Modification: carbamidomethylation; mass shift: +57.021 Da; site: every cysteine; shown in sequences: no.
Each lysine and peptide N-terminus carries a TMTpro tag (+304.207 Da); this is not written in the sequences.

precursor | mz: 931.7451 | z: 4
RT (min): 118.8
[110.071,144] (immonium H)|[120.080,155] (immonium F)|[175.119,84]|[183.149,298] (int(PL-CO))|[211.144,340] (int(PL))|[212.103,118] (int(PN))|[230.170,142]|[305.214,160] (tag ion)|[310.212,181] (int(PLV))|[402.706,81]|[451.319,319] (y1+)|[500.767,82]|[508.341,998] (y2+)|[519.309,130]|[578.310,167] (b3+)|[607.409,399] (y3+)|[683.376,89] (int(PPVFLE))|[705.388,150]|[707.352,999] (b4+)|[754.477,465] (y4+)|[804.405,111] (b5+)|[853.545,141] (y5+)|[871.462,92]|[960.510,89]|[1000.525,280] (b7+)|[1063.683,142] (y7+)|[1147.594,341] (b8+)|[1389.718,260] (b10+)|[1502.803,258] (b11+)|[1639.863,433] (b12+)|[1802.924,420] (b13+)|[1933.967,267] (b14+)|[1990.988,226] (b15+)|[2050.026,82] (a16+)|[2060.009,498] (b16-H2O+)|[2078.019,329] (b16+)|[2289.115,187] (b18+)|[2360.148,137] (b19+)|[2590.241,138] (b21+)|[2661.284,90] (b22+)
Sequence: GSEEPPVFLEIHYMGSPNATEAPLVFVGK (confident)
Modifications: only the fixed ones | Calculated mass: 3722.9515 Da | Mass error: -0.1 ppm | Cleavages seen: 21 of 28 | Taxon: Mus musculus | Neutral mass: 3722.951 Da | Residues whose order the peaks leave open: G1-E3, P6-V7, L9-E10, P17-N18, T20-E21, P23-L24

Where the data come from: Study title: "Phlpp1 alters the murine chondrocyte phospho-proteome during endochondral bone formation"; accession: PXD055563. Sample: Mus musculus. Sample conditions: material: chondrocytes; extract: total protein (unenriched); fraction: 05. The proteins were cleaved with trypsin. The spectra were recorded on Orbitrap Fusion Lumos.